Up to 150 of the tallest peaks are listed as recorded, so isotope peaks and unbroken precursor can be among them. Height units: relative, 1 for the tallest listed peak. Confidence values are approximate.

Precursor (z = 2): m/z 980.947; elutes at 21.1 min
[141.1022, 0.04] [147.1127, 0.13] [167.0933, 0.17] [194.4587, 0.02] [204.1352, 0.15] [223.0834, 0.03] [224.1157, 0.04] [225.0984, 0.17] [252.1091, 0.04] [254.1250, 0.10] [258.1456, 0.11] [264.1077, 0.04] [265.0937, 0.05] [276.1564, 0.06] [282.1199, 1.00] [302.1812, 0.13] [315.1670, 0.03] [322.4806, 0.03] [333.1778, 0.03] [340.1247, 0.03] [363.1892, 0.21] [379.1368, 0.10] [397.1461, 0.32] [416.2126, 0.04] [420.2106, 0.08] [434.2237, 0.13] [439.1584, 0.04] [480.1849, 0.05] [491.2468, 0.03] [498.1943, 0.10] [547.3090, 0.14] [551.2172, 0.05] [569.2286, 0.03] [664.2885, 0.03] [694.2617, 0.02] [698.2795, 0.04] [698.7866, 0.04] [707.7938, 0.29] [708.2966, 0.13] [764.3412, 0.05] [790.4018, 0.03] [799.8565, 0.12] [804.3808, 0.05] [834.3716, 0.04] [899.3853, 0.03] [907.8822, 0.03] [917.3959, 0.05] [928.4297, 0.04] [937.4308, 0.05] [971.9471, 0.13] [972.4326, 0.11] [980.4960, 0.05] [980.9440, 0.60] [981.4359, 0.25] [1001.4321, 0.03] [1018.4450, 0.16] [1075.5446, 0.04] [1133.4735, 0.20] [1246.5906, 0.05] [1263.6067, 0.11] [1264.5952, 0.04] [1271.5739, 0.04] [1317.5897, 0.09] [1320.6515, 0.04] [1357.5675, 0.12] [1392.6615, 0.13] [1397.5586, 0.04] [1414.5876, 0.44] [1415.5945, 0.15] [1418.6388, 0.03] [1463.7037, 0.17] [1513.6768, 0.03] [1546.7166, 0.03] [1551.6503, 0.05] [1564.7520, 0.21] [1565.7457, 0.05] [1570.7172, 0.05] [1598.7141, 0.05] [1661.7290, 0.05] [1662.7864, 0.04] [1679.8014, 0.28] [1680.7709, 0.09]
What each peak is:
- 147.1127: y1
- 276.1564: y2
- 363.1892: y3
- 434.2237: y4
- 547.3090: y5
- 790.4018: y8
- 1075.5446: y10
- 1263.6067: y12
- 1392.6615: y13
- 1463.7037: y14
- 1564.7520: y15
- 1679.8014: y16
- 937.4308: y17(2+)
- 282.1199: b2
- 397.1461: b3
- 498.1943: b4
- 569.2286: b5
- 698.2795: b6
- 1414.5876: b13
- 707.7938: b13(2+)
- 764.3412: b14(2+)
- 1598.7141: b15
- 799.8565: b15(2+)
- 907.8822: b17(2+)
- 258.1456: y2-H2O
- 416.2126: y4-H2O
- 1246.5906: y12-NH3
- 1546.7166: y15-H2O
- 928.4297: y17-H2O(2+)
- 264.1077: b2-H2O
- 379.1368: b3-H2O
- 480.1849: b4-H2O
- 551.2172: b5-H2O
- 1397.5586: b13-NH3
- 698.7866: b13-H2O(2+)
- 834.3716: b16-H2O(2+)
- 899.3853: b17-NH3(2+)
- 254.1250: a2
- 1570.7172: a15
- 971.9471: precursor-H2O(2+)
- 972.4326: precursor-NH3(2+)
- 980.9440: precursor(2+)
- 708.2966: b13(2+) 13C
- 1415.5945: b13 13C
- 1565.7457: y15 13C
Candidates:
  SH[Carbamidomethyl]DTAESTREGADIASEK: 0.50
  [Carbamidomethyl]-SHDTAESTREGADIASEK: 0.25
Measured neutral mass: 1959.879 Da

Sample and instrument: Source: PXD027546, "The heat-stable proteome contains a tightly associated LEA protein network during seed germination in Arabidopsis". Sample origin: Arabidopsis thaliana. Sample details: strain: Col-0; genotype: wild type; extract: heat-stable protein fraction. The peptides result from digestion with trypsin. Instrument: Q Exactive HF (fragmentation by HCD).